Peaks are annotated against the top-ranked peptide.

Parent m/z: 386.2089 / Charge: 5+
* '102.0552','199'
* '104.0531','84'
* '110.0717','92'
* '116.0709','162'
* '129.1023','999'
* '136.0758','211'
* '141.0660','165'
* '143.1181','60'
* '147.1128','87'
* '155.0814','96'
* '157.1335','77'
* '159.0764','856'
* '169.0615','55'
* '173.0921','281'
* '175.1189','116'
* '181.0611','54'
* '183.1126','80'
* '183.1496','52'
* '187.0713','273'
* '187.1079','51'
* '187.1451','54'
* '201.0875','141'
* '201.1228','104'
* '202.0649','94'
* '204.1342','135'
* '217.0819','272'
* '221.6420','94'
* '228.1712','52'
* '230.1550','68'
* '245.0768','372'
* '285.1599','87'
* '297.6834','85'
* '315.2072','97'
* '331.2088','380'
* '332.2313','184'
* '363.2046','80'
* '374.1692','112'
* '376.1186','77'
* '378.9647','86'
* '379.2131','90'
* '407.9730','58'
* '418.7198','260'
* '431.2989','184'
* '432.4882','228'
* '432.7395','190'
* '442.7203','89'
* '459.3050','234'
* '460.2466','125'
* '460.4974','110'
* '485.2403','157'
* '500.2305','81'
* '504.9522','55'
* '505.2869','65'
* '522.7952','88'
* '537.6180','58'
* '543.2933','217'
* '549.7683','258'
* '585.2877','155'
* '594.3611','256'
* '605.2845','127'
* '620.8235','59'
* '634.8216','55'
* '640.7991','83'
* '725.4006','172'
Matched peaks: y1 +R = 175.1189, y3 +GV = 331.2088, y4 +K = 459.3050, y4++ = 230.1550, y6++ +AV = 315.2072, y14+++ = 504.9522, y15+++ +D = 543.2933, b2 +AE = 201.0875, y4-NH3++ = 221.6420, b12-H2O++ = 640.7991, a2 = 173.0921, E immonium = 102.0552, y14+++ 13C = 505.2869
Peptide candidates:
  AEVDAEQRRGADAVKGVR, fairly high
Modified residues: none
Formula: C78H135N29O28
Mass error: +2.6 ppm
Intensity explained: 20%
Cleavages seen: 7 of 17

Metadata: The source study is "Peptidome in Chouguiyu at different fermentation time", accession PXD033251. Origin (species): Siniperca chuatsi. Sample details: material: fermented fish (Chouguiyu); treatment: spontaneous fermentation; time: 8 days fermentation; extract: peptide extract (0.01 M HCl, ethanol deproteinised). The peptides under study were measured in the absence of a protease digestion step. Fragmentation: HCD; instrument: Q Exactive HF.